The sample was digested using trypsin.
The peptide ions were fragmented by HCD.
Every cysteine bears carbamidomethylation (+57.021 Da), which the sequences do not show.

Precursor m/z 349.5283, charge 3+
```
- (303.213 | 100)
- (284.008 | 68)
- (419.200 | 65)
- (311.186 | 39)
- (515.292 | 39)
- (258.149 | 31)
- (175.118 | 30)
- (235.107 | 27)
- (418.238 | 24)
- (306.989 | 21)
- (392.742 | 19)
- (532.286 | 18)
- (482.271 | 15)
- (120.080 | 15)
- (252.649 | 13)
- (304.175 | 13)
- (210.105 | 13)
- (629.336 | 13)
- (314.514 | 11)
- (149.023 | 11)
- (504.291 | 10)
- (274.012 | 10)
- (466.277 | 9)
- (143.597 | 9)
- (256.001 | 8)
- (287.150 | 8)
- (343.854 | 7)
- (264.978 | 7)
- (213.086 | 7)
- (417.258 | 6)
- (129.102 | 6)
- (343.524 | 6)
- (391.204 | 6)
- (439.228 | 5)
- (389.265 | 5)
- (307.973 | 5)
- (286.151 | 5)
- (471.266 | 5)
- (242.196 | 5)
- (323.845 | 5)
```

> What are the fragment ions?
y1 = 175.118, y2 = 303.213, y3 = 418.238, y4 = 515.292, y4(2+) = 258.149, y6(2+) = 392.742, y7(2+) = 466.277, y7(3+) = 311.186, b3 = 419.200, b3(2+) = 210.105, b4 = 532.286, b5 = 629.336, y2-NH3(2+) = 143.597, a2 = 235.107, a3 = 391.204, a4 = 504.291, prec-H2O(3+) = 343.524, prec-NH3(3+) = 343.854, int PD = 213.086, int FR = 304.175, int FRI = 417.258, int RIPD = 482.271, imm F = 120.080

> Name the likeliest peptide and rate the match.
DFRIPDKR
Reliability: confident, 99%